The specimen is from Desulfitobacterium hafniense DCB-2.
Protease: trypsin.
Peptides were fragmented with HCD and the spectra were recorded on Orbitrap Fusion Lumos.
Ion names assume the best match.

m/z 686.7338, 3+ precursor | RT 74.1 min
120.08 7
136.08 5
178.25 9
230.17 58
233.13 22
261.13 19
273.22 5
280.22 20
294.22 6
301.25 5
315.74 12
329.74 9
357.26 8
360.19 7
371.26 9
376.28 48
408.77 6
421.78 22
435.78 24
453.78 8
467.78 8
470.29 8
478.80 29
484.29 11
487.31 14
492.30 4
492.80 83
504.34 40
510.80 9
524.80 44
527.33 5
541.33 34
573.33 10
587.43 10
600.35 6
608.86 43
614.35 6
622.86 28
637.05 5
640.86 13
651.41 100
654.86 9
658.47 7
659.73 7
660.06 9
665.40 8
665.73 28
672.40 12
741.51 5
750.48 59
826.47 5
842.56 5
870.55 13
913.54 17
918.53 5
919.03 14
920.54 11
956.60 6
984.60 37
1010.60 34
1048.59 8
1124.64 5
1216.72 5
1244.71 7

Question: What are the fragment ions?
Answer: 376.28 y(1) | 504.34 y(2) | 651.41 y(3) | 750.48 y(4) | 913.54 y(5) | 1010.60 y(6) | 1124.64 y(7) | 587.43 b(1) | 294.22 b(1)++ | 658.47 b(2) | 329.74 b(2)++ | 467.78 b(4)++ | 1048.59 b(5) | 524.80 b(5)++ | 573.33 b(6)++ | 654.86 b(7)++ | 487.31 y(2)-NH3 | 741.51 b(3)-CH4SO | 870.55 b(4)-CH4SO | 984.60 b(5)-CH4SO | 1244.71 b(7)-CH4SO | 665.40 p-CH4SO+++ | 360.19 internal PYV | 120.08 imm. F | 136.08 imm. Y | 230.17 whole tag

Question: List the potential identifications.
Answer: [TMT6plex]-K[TMT6plex]AM[Oxidation]ENPYVFQK[TMT6plex]
Assignment confidence: secure, 99%
Alternatives: none found

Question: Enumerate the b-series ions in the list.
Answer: b1, b2, b4, b5, b6 and b7.

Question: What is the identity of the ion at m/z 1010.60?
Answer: m/z 1010.60 corresponds to y(6), i.e. the last 6 residues (PYVFQK), charge 1+.